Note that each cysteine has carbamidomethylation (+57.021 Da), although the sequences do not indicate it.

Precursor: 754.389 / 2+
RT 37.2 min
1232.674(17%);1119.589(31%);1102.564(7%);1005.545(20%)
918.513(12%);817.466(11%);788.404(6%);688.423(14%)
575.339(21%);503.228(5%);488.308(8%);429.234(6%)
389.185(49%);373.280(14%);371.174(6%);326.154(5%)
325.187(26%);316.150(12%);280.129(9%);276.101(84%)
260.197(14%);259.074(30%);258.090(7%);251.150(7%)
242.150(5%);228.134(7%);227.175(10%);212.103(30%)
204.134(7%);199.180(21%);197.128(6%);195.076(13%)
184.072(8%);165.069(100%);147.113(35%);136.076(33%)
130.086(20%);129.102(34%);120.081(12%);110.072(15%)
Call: M(+15.99)QLNSTEISDLIK
Certainty: confident
Modified residues: oxidation on M1
Molecular formula: C63H110N16O24S
Share of listed intensity explained: 72%
Bonds covered: 11 of 12
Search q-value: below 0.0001
Protein match: ATP synthase subunit alpha (atpA, B6EHT9)
Taxon: Aliivibrio salmonicida
Annotation: 147.11 y1 +K, 260.20 y2 +I, 373.28 y3 +L, 488.31 y4 +D, 575.34 y5 +S, 688.42 y6 +I, 817.47 y7 +E, 918.51 y8 +T, 1005.55 y9 +S, 1119.59 y10 +N, 1232.67 y11 +L, 276.10 b2 +M(+15.99)Q, 389.19 b3 +L, 503.23 b4 +N, 129.10 y1-H2O, 130.09 y1-NH3, 1102.56 y10-NH3, 212.10 b2-CH4SO, 258.09 b2-H2O, 259.07 b2-NH3, 325.19 b3-CH4SO, 371.17 b3-H2O, 199.18 internal LI-CO, 227.18 internal LI, 228.13 internal LN, 242.15 internal QL, 316.15 internal ISD, 429.23 internal ISDL

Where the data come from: Sampled organism(s): Aliivibrio salmonicida LFI1238. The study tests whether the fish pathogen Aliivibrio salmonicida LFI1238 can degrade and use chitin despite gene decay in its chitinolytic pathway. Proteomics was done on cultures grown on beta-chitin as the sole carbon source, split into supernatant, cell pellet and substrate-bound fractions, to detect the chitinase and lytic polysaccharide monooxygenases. Sample conditions: strain: LFI1238; medium: minimal medium with 1% beta-chitin as sole carbon source; time: mid-exponential phase. The protease used was trypsin. Data were collected with HCD fragmentation on Q Exactive.